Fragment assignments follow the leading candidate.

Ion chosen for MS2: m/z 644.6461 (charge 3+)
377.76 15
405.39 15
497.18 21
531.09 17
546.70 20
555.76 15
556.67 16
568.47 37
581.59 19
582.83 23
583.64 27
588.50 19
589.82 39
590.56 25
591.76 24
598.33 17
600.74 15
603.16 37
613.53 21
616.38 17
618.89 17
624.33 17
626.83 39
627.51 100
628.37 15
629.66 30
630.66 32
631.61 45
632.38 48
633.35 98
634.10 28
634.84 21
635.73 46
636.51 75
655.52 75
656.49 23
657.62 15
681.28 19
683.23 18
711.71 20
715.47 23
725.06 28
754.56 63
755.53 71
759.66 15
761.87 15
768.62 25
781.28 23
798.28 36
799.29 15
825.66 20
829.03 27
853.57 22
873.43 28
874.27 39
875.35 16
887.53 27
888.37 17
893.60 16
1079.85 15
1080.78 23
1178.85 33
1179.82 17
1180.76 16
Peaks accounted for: [(405.39, "y3"), (568.47, "y4"), (655.52, "y5"), (754.56, "y6"), (853.57, "y7"), (725.06, "y11^2"), (768.62, "y12^2"), (631.61, "b6"), (893.60, "b8"), (1178.85, "b10"), (589.82, "b10^2"), (683.23, "b12^2"), (829.03, "b14^2"), (630.66, "b11-H2O^2"), (755.53, "b13-H2O^2"), (656.49, "y5 iso1"), (1179.82, "b10 iso1")]
Best hit: DAPISFFDWVVSYETR
Assignment confidence: confident
Modified residues: none
Error: +3.3 ppm
Backbone bonds with an ion: 10 of 15
Precursor neutral mass: 1930.916 Da
Termini: one end was not made by the enzyme
Order not fixed by the main ion series: D1-I4, F7-D8, T15-R16

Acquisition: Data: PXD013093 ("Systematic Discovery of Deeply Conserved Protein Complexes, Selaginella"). The sample material stems from Selaginella moellendorffii. Sample conditions: run type: fraction series; material: green tissue; extract: native protein extract, size exclusion chromatography; fraction: SEC fraction 26. The digest was prepared with trypsin. Spectrometer: Orbitrap Fusion Lumos. Fragments were measured at unit resolution, so match them within 0.5 m/z.